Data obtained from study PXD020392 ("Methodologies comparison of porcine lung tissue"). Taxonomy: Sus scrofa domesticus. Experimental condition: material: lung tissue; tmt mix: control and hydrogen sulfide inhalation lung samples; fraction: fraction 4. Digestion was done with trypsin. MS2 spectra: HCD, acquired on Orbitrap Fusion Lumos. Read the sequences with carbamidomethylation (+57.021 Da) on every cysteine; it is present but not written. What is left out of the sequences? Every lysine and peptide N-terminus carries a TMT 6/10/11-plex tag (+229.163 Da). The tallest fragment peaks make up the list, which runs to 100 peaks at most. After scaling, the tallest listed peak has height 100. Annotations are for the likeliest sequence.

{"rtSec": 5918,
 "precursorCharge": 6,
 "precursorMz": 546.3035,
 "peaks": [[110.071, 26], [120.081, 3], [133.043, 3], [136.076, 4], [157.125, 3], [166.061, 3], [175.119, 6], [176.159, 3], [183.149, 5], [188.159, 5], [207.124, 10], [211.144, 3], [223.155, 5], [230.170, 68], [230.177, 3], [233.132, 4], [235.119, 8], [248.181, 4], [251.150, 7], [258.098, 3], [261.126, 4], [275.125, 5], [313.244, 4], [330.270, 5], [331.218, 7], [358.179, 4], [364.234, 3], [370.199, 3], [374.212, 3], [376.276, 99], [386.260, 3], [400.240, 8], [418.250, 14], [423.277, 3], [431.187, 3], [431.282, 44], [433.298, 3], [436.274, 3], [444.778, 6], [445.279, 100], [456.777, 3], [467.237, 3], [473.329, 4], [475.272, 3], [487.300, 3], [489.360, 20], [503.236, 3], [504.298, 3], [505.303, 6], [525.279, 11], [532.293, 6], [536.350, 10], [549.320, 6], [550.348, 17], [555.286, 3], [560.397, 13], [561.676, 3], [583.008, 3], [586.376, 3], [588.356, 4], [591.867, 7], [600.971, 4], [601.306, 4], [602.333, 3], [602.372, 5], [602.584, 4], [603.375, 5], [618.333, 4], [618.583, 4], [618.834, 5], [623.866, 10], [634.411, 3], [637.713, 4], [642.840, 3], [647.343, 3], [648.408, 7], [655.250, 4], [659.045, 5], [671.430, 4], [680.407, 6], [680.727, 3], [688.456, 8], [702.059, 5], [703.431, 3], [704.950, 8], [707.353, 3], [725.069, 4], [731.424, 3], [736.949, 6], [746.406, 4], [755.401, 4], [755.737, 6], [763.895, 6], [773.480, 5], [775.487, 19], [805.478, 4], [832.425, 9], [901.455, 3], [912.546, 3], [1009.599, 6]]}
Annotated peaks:
376.276: y1 +K
489.360: y2 +L
560.397: y3 +A
688.456: y4 +Q
775.487: y5 +S
912.546: y6 +H
456.777: y6(2+)
1009.599: y7 +P
505.303: y7(2+)
707.353: y10(2+) +DEC
763.895: y11(2+) +L
832.425: y12(2+) +H
555.286: y12(3+)
600.971: y13(3+) +H
331.218: b1 +T
418.250: b2 +S
532.293: b3 +N
445.279: b4(2+) +K
550.348: b6(2+) +PL
623.866: b7(2+) +M[Oxidation]
680.407: b8(2+) +I
736.949: b9(2+) +I
805.478: b10(2+) +H
583.008: b11(3+) +H
659.045: b13(3+) +LD
702.059: b14(3+) +E
755.401: b15(3+) +C
671.430: y4-NH3
400.240: b2-H2O
436.274: b4-H2O(2+)
504.298: a3
183.149: int. PL-CO
207.124: int. PH-CO
211.144: int. PL
223.155: int. IH-CO
233.132: int. LM[Oxidation]-CO
235.119: int. PH
251.150: int. IH
261.126: int. LM[Oxidation]
275.125: int. HH
358.179: int. PLM[Oxidation]
364.234: int. IIH
374.212: int. LM[Oxidation]I
503.236: int. HHLD
110.071: immonium H
133.043: immonium C(cam)
230.170: intact tag
601.306: y13(3+) iso1
755.737: b15(3+) iso1
Candidate: TSNKPLM[Oxidation]IIHHLDECPHSQALK, very strong, 99%
Elemental formula: C135[13C]12H241N36[15N]3O40S2
Theoretical neutral mass: 3271.7778 Da
Matched intensity: 70%
Backbone bonds with an ion: 20 of 21
Measured neutral mass: 3271.777 Da
Order taken from the database: P5-L6